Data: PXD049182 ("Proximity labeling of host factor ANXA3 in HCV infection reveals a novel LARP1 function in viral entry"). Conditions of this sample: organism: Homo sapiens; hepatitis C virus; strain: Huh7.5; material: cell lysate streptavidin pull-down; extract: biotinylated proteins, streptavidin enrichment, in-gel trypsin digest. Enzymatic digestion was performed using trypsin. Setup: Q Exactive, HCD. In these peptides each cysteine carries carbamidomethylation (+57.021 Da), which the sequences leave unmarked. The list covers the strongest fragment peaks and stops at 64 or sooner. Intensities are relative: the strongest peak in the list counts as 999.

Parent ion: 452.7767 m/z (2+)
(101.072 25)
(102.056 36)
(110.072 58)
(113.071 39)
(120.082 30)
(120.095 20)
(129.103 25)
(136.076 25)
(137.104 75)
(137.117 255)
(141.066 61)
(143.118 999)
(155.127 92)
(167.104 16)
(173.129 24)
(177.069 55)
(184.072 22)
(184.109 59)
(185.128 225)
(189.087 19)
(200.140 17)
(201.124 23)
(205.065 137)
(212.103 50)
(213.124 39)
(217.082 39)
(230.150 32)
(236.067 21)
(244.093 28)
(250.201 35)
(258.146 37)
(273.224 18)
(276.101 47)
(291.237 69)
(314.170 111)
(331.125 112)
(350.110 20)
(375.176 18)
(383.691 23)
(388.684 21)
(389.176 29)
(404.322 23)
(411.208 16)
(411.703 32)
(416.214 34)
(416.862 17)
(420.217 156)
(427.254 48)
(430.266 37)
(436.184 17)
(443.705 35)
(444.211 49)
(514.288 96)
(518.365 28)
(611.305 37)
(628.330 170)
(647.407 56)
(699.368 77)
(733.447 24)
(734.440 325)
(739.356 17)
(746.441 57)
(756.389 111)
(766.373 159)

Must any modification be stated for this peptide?
Yes, it bears a heavy SILAC label on K7 and a heavy SILAC label on K8.

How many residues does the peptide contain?
Length: 8 residues.

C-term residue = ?
The residue is lysine (K).

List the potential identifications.
AVSDQLK(+8.01)K(+8.01)
Reliability: 0.99

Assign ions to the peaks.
{"Imm-Q": 101.072, "y1-H2O": 137.117, "a2": 143.118, "y1": 155.127, "a3": 230.150, "b3": 258.146, "y2-H2O": 273.224, "y2": 291.237, "int. SDQ": 331.125, "y3": 404.322, "int. SDQL": 444.211, "y5": 647.407, "y6": 734.440}

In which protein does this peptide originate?
Helicase-like transcription factor (HLTF, Q14527, Homo sapiens), residues 159 to 166.

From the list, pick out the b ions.
b3.

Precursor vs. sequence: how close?
Error in ppm: +3.1 (calculated m/z 452.7753).

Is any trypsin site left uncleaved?
No.